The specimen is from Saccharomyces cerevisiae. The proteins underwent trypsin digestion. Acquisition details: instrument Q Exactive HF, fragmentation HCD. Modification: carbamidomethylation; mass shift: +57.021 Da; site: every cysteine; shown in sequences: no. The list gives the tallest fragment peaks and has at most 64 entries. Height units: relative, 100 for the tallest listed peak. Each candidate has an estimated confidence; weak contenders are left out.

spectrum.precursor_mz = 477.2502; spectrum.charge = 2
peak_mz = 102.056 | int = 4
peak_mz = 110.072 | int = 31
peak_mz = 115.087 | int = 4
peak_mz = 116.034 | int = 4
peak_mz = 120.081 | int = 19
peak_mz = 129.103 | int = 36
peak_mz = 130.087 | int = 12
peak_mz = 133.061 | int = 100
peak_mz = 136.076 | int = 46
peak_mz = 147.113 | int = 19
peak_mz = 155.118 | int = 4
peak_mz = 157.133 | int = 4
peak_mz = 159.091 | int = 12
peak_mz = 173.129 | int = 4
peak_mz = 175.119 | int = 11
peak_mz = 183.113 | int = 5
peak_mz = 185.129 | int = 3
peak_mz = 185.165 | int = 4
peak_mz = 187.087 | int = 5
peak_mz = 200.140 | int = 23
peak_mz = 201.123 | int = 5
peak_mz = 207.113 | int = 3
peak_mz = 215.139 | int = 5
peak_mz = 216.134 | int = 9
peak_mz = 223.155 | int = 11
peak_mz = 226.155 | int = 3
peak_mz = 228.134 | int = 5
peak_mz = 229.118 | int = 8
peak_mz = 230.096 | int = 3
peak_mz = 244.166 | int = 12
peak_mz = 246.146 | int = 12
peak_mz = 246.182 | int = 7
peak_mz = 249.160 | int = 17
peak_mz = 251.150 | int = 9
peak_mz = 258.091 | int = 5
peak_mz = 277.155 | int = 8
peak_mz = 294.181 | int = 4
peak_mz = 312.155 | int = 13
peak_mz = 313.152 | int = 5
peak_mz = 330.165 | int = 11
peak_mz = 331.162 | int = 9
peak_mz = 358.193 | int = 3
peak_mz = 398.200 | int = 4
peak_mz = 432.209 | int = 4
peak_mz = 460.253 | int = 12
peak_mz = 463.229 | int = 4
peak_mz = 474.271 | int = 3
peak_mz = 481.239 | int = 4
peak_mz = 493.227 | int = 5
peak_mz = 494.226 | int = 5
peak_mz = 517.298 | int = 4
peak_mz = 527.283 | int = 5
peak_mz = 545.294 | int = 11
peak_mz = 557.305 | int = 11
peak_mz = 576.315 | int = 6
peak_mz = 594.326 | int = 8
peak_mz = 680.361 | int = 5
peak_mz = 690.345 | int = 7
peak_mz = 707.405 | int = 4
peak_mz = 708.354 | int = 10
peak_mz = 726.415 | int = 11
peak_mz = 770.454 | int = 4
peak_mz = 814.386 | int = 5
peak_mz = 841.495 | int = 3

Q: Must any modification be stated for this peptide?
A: No, nothing to report.

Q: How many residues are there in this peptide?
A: It has 8 residues.

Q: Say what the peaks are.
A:
133.061  y1
246.146  y2
216.134  b2
331.162  b3
432.209  b4
545.294  b5
708.354  b6
116.034  y1-NH3
228.134  y2-H2O
229.118  y2-NH3
313.152  b3-H2O
527.283  b5-H2O
690.345  b6-H2O
517.298  a5
680.361  a6
312.155  int DTL-H2O
330.165  int DTL
493.227  int DTLY
136.076  imm. Y

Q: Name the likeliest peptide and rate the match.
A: SKDTLYIN
How sure: 0.99

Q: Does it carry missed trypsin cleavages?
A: Missed cleavage count: 1; located after K2.

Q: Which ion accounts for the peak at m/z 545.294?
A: The peak at m/z 545.294 belongs to b5, i.e. the first 5 residues (SKDTL), charge 1+.